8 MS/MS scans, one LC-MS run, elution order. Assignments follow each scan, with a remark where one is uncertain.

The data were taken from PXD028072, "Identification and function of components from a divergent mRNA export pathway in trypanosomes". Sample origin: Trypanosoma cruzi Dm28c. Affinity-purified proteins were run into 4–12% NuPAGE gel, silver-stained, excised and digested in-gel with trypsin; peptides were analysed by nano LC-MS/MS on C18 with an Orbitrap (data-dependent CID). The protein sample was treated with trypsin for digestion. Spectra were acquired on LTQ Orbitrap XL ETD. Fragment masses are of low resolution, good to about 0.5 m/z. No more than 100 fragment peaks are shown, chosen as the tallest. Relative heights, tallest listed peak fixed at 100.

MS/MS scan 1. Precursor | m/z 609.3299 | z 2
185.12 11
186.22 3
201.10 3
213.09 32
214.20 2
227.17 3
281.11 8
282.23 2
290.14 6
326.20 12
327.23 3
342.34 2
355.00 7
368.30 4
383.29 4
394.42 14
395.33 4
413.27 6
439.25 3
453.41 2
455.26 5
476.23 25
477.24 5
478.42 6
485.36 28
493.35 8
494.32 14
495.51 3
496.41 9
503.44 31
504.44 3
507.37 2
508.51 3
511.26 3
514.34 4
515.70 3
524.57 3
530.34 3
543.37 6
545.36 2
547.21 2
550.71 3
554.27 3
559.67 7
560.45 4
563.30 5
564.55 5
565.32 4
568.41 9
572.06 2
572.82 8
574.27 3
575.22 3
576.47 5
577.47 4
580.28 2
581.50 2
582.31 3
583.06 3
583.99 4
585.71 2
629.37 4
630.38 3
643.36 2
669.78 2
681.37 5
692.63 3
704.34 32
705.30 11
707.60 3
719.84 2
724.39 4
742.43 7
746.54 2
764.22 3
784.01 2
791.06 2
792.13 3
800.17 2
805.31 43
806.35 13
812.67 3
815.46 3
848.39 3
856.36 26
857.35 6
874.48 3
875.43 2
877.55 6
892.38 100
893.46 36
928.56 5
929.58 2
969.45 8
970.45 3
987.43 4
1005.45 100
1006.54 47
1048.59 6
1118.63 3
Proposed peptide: VLISTDLWS(fo)R - 85%
Modifications: formylation on S9; Monoisotopic mass: 1216.6452 Da; Mass error: +0.0 ppm; Stretches of unproven order: S9-R10
Assigned peaks:
| m/z | ion |
|---|---|
| 892.38 | y7 |
| 1005.45 | y8 |
| 1006.54 | y8 isotope |
| 805.31 | y6 |
| 893.46 | y7 isotope |
| 704.34 | y5 |
| 213.09 | b2 |
| 503.44 | y8++ |
| 476.23 | y3 |
| 394.42 | y6-H2O++ |
| 494.32 | y8-H2O++ |
| 806.35 | y6 isotope |
| 326.20 | b3 |
| 185.12 | a2 |
| 705.30 | y5 isotope |
| 496.41 | b5-H2O |
| 742.43 | b7 |
| 413.27 | b4 |
| 290.14 | y2 |
| 928.56 | b8 |
| 477.24 | y3 isotope |
| 514.34 | b5 |
| 724.39 | b7-H2O |
| 629.37 | b6 |
| 987.43 | y8-H2O |
| 1118.63 | y9 |
| 929.58 | b8 isotope |

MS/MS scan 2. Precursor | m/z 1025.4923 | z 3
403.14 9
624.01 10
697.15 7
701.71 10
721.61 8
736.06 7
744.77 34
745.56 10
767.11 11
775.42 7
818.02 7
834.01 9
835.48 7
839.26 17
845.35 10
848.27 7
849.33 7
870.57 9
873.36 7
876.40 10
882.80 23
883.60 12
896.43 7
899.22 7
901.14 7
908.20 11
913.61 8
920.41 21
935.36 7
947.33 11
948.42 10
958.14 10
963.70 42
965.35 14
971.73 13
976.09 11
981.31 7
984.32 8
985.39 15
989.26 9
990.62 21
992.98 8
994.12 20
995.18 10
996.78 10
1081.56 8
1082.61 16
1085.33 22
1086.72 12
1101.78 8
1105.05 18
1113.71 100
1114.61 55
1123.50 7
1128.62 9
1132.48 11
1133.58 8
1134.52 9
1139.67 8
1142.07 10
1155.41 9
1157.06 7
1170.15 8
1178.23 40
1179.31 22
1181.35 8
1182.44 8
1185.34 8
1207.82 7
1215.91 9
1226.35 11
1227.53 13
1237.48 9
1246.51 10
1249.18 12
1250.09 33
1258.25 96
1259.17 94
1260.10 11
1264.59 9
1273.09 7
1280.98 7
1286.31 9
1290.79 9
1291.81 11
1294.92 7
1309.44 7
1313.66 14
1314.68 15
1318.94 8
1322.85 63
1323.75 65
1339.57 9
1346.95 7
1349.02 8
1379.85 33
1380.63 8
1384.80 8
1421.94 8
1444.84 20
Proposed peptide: ALMLEC(cam)EGM(ox)EQYISGVILHDETVYQK picked at isotope +2 - 45% / ALM(ox)LEC(cam)EGMEQYISGVILHDETVYQK picked at isotope +2 - 35%
Assigned peaks (best match):
| m/z | ion |
|---|---|
| 1113.71 | y19++ |
| 1258.25 | y21++ |
| 1322.85 | y22++ |
| 963.70 | y24+++ |
| 1178.23 | y20++ |
| 744.77 | y13++ |
| 1085.33 | y18++ |
| 1444.84 | y24++ |
| 839.26 | y21+++ |
| 1132.48 | y9 |
| 947.33 | y16++ |
| 1133.58 | y9 isotope |
| 1384.80 | y12-NH3 |

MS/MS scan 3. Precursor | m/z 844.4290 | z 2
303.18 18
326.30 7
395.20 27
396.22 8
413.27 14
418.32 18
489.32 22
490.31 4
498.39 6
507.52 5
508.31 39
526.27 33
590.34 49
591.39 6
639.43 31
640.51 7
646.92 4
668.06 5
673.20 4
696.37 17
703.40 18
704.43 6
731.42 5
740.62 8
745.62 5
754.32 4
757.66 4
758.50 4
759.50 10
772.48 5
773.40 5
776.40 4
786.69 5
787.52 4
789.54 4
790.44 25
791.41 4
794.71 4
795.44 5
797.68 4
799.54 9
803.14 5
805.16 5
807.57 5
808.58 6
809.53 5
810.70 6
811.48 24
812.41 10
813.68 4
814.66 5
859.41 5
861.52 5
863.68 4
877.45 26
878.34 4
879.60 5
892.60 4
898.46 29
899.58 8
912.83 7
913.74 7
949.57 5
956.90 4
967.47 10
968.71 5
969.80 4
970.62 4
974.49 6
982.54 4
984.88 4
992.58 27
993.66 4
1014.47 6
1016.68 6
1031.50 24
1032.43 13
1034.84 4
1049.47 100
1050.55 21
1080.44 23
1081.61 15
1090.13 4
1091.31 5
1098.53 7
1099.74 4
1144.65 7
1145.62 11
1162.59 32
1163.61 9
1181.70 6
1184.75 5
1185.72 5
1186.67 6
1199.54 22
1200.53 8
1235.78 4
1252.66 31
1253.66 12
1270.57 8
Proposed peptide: (+26)-ALDSLLGDSSLTADQR - 90%
Modifications: an acetaldehyde adduct on the N-terminus; Monoisotopic mass: 1686.8424 Da; Mass error: +0.6 ppm; Stretches of unproven order: A1-D3, Q15-R16
Assigned peaks:
| m/z | ion |
|---|---|
| 1049.47 | y10 |
| 590.34 | y5 |
| 508.31 | b5-H2O |
| 526.27 | b5 |
| 1162.59 | y11 |
| 1252.66 | b13-H2O |
| 639.43 | b6 |
| 898.46 | b9 |
| 395.20 | b4-H2O |
| 992.58 | y9 |
| 877.45 | y8 |
| 790.44 | y7 |
| 811.48 | b8 |
| 1031.50 | y10-H2O |
| 489.32 | y4 |
| 1199.54 | b12 |
| 1050.55 | y10 isotope |
| 703.40 | y6 |
| 303.18 | y2 |
| 418.32 | y3 |
| 696.37 | b7 |
| 413.27 | b4 |
| 1032.43 | y10-H2O isotope |
| 1253.66 | b13-H2O isotope |
| 1145.62 | y11-NH3 |
| 967.47 | b10-H2O |
| 812.41 | b8 isotope |
| 1163.61 | y11 isotope |
| 1270.57 | b13 |
| 1200.53 | b12 isotope |
| 899.58 | b9 isotope |
| 1144.65 | y11-H2O |
| 326.30 | b3 |
| 640.51 | b6 isotope |
| 1098.53 | b11 |
| 591.39 | y5 isotope |
| 974.49 | y9-H2O |
| 498.39 | a5 |
| 1181.70 | b12-H2O |
| 704.43 | y6 isotope |
| 773.40 | y7-NH3 |
| 859.41 | y8-H2O |
| 772.48 | y7-H2O |
| 791.41 | y7 isotope |
| 490.31 | y4 isotope |
| 878.34 | y8 isotope |
| 993.66 | y9 isotope |

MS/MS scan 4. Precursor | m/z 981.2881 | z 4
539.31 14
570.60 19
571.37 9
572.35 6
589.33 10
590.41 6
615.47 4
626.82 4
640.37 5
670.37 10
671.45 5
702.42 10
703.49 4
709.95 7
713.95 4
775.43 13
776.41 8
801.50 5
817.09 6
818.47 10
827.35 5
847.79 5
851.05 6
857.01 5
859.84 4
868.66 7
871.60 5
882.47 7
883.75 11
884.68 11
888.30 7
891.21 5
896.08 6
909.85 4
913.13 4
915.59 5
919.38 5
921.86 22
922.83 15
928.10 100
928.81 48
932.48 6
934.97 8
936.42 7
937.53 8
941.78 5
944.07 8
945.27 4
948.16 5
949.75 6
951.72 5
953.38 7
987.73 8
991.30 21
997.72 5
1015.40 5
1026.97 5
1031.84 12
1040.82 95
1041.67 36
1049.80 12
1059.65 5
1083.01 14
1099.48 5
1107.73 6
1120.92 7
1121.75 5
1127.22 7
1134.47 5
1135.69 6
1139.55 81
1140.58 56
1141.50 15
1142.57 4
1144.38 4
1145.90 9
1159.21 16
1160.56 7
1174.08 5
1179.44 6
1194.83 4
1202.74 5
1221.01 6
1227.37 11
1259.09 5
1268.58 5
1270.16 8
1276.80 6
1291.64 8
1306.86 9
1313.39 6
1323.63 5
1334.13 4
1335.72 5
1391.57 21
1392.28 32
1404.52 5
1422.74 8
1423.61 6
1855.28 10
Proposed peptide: HPLVVPYVPVVGGHSDITIVPLYSQIPGPLPDESSLK picked at isotope +2 - 85%
Modifications: none; Monoisotopic mass: 3919.1135 Da; Stretches of unproven order: H1-I19, P21-L22, S24-I26, P27-L30, P31-K37
Assigned peaks:
| m/z | ion |
|---|---|
| 928.10 | b26+++ |
| 1040.82 | b20++ |
| 1139.55 | y11 |
| 1140.58 | y11 isotope |
| 991.30 | b19++ |
| 1391.57 | b26++ |
| 570.60 | y11++ |
| 775.43 | y7 |
| 1031.84 | b20-H2O++ |
| 1227.37 | b23++ |
| 818.47 | b23+++ or b16-H2O++ |
| 1145.90 | b22++ |
| 776.41 | y7 isotope |

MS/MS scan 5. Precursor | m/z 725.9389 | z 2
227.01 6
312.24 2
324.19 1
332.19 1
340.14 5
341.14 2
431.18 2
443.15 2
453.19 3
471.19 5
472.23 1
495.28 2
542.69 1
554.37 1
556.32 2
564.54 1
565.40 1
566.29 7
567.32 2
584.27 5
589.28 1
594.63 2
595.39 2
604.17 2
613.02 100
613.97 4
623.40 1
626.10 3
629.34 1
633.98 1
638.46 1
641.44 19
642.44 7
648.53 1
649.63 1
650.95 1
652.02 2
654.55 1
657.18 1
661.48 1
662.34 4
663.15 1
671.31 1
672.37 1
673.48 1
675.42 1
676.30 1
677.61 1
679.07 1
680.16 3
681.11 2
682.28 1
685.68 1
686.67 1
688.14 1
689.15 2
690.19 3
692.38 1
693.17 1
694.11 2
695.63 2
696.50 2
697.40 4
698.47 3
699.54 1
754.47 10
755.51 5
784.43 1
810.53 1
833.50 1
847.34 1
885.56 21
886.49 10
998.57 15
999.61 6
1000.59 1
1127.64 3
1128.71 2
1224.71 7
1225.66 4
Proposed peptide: (fo)-VVPEIMIPLVGKK - 85%
Modifications: formylation on the N-terminus; Monoisotopic mass: 1449.8629 Da; Mass error: +0.2 ppm; Stretches of unproven order: P8-L9, V10-K13
Assigned peaks:
| m/z | ion |
|---|---|
| 613.02 | y11++ |
| 885.56 | y8 |
| 641.44 | y6 |
| 998.57 | y9 |
| 754.47 | y7 |
| 886.49 | y8 isotope |
| 1224.71 | y11 |
| 566.29 | b5 |
| 642.44 | y6 isotope |
| 227.01 | b2 |
| 999.61 | y9 isotope |
| 755.51 | y7 isotope |
| 1225.66 | y11 isotope |
| 697.40 | b6 |
| 662.34 | y12++ |
| 1127.64 | y10 |
| 453.19 | b4 |
| 431.18 | y4 |
| 1128.71 | y10 isotope |
| 567.32 | b5 isotope |

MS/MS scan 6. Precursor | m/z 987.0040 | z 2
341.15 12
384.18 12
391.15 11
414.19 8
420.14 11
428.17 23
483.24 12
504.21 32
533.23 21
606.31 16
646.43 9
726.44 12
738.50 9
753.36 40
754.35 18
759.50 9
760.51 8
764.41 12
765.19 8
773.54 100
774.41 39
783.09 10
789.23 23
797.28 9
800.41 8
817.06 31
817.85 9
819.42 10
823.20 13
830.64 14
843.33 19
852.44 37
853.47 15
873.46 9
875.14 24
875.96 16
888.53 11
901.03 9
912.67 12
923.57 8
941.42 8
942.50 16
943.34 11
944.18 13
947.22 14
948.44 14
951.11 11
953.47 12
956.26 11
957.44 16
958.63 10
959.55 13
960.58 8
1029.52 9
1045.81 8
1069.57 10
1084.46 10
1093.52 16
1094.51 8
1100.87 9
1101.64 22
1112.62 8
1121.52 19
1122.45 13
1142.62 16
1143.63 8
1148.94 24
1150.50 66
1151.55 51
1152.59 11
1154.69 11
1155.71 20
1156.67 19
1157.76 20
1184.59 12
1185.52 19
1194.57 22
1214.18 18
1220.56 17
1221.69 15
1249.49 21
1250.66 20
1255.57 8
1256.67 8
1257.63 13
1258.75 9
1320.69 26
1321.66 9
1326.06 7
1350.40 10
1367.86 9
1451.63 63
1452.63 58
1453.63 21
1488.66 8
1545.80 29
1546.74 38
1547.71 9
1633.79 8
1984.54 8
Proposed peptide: (fo)-GLAASPGAAVGQIVFDADSAK - 90%
Modifications: formylation on the N-terminus; Monoisotopic mass: 1971.9902 Da; Mass error: +1.7 ppm; Stretches of unproven order: G1-A4, P6-A8, A9-V10, Q12-I13, D16-A17, D18-K21
Assigned peaks:
| m/z | ion |
|---|---|
| 773.54 | y16++ |
| 1150.50 | y11 |
| 1151.55 | y11 isotope |
| 753.36 | y7 |
| 852.44 | y8 |
| 817.06 | y17++ |
| 1545.80 | y16 |
| 1320.69 | y13 |
| 428.17 | b5 |
| 1121.52 | b13 |
| 754.35 | y7 isotope |
| 1220.56 | b14 |
| 606.31 | y6 |
| 1093.52 | y10 |
| 1221.69 | b14 isotope |
| 853.47 | y8 isotope |
| 948.44 | y9-NH3 |
| 1122.45 | b13 isotope |
| 341.15 | b4 |
| 420.14 | y4 |
| 1321.66 | y13 isotope |
| 1367.86 | b15 |
| 1094.51 | y10 isotope |

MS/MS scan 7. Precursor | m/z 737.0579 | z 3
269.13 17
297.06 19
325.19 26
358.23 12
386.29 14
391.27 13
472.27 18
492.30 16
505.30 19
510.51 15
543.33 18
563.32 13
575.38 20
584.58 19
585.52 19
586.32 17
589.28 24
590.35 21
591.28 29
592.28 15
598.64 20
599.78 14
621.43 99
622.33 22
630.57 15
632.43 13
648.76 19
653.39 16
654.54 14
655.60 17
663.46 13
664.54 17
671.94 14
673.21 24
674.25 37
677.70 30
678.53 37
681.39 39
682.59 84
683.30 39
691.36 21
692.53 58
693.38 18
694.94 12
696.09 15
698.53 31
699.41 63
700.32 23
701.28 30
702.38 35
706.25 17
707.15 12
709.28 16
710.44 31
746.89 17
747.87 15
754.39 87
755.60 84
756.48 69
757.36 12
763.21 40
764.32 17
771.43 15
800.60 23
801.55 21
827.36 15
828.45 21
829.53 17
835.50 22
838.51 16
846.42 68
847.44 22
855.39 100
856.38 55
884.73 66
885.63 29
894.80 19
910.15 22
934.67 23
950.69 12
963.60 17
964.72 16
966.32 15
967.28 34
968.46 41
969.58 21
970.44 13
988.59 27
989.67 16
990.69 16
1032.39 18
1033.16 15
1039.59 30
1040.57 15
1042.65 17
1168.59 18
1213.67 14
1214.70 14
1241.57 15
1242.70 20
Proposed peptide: SQGIT(fo)ALFPVQALTYEAIMK - 45% / S(fo)QGITALFPVQALTYEAIMK - 30% / (fo)-SQGITALFPVQALTYEAIMK - 15%
Assigned peaks (best match):
| m/z | ion |
|---|---|
| 855.39 | y7 |
| 621.43 | b12++ |
| 754.39 | y6 |
| 682.59 | y12++ |
| 846.42 | b8 |
| 699.41 | b7 |
| 856.38 | y7 isotope |
| 968.46 | y8 |
| 681.39 | b7-H2O |
| 1039.59 | y9 |
| 591.28 | y5 |
| 700.32 | b7 isotope |
| 910.15 | b17++ |
| 847.44 | b8 isotope |
| 828.45 | b8-H2O |
| 969.58 | y8 isotope |
| 584.58 | y10++ |
| 1241.57 | b12 |
| 1040.57 | y9 isotope |
| 386.29 | b4 |
| 391.27 | y3 |
| 358.23 | a4 |

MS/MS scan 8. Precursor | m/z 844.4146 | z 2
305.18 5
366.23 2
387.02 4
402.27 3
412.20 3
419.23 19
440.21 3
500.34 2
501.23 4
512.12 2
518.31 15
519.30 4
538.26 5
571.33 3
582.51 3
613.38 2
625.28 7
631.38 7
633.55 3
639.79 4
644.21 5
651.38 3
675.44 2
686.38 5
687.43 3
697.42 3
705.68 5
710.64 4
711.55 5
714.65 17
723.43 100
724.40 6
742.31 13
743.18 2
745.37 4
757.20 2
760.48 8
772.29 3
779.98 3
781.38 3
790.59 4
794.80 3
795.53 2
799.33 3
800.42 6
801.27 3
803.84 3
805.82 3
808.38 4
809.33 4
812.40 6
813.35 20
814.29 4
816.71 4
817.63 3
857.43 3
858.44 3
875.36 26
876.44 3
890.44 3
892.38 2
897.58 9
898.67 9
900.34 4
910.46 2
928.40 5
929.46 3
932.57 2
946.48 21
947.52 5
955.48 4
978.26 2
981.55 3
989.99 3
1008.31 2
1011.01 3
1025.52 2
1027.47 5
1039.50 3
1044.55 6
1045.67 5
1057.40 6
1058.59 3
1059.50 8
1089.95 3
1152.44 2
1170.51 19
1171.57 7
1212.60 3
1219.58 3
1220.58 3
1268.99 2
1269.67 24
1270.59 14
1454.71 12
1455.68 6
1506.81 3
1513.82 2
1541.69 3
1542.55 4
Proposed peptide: (fo)-TLPEC(cam)LADEIVNASK - 80% / T(fo)LPEC(cam)LADEIVNASK - 5%
Assigned peaks (best match):
| m/z | ion |
|---|---|
| 723.43 | y13++ |
| 875.36 | y8 |
| 1269.67 | b11 |
| 946.48 | y9 |
| 813.35 | b7 |
| 419.23 | y4 |
| 1170.51 | b10 |
| 518.31 | y5 |
| 1270.59 | b11 isotope |
| 742.31 | b6 |
| 1454.71 | b13 |
| 760.48 | y7 |
| 1059.50 | y10 |
| 631.38 | y6 |
| 1171.57 | b10 isotope |
| 1455.68 | b13 isotope |
| 1057.40 | b9 |
| 928.40 | b8 |
| 305.18 | y3 |
| 947.52 | y9 isotope |
| 519.30 | y5 isotope |
| 814.29 | b7 isotope |
| 501.23 | y5-NH3 |
| 402.27 | y4-NH3 |
| 1219.58 | y11 |
| 858.44 | y8-NH3 |
| 1039.50 | b9-H2O |
| 1541.69 | b14 |
| 1058.59 | b9 isotope |
| 857.43 | y8-H2O |
| 876.44 | y8 isotope |
| 1220.58 | y11 isotope |
| 1152.44 | b10-H2O |
| 910.46 | b8-H2O |
| 500.34 | y5-H2O |
| 743.18 | b6 isotope |
| 613.38 | y6-H2O |